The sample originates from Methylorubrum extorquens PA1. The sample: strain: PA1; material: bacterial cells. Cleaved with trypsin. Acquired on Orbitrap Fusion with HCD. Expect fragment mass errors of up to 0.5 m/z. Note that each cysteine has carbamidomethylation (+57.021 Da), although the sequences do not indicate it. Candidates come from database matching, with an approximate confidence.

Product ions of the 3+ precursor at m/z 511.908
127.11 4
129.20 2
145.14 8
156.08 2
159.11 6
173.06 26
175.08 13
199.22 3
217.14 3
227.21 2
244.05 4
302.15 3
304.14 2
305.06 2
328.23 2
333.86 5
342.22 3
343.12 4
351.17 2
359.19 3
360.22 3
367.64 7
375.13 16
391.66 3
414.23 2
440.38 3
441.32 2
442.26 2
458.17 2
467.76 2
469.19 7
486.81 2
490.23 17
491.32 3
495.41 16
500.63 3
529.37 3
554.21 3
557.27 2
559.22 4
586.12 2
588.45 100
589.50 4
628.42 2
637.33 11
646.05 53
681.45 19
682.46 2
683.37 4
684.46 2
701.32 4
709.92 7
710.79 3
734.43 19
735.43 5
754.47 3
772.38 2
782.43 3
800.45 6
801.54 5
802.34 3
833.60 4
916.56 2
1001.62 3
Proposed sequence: DGADWRVPFDAER 99%
Intensity explained: 73%
Cleavages seen: 12 of 12
Observed mass: 1532.702 Da
Order not shown by the fragments: none
Marked peaks: 175.08: y_1 | 304.14: y_2 | 375.13: y_3 | 490.23: y_4 | 637.33: y_5 | 734.43: y_6 | 367.64: y_6++ | 495.41: y_8++ | 588.45: y_9++ | 646.05: y_10++ | 681.45: y_11++ | 709.92: y_12++ | 173.06: b_2 | 244.05: b_3 | 701.32: b_6 | 351.17: b_6++ | 800.45: b_7 | 145.14: a_2 | 159.11: imm W | 491.32: y_4 13C | 735.43: y_6 13C